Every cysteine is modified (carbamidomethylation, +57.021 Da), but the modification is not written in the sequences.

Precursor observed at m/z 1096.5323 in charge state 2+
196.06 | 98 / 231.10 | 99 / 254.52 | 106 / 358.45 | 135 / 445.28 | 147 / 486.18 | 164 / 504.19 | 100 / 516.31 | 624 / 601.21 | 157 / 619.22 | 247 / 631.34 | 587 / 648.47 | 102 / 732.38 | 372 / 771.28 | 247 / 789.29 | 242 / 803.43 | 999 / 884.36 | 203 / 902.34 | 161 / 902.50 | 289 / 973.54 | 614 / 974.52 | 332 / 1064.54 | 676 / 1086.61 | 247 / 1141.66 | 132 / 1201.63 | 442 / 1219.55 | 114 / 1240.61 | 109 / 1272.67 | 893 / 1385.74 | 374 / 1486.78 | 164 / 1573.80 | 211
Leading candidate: SGETEDSTIADIAVATN[Deamidated]AGQIK
ID confidence: confident, 99%
Mods: deamidation on N17
Molecular formula: C90H150N24O39
Mass error: +0.4 ppm
Matched intensity: 73%
Bond coverage: 14 of 21
From protein: Enolase (eno, A0ABN3ZFQ3)
Protein's organism: Bacillus atrophaeus
Precursor neutral mass: 2191.050 Da
Order taken from the database: S1-E5, G19-K22
Fragment assignments:
  445.28 y4
  516.31 y5
  631.34 y6
  732.38 y7
  803.43 y8
  902.50 y9
  973.54 y10
  1086.61 y11
  1201.63 y12
  1272.67 y13
  1385.74 y14
  1486.78 y15
  504.19 b5
  619.22 b6
  1219.55 b12
  486.18 b5-H2O
  601.21 b6-H2O
  789.29 b8-H2O
  231.10 internal ET

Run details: organism=Bacillus atrophaeus ATCC 9372. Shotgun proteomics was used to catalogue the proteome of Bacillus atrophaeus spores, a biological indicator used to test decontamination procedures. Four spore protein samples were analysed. Sample conditions: strain: ATCC 9372; material: spores; extract: SDS-PAGE single band, trypsin digest. Proteins were proteolysed with trypsin. Spectra from Q Exactive HF.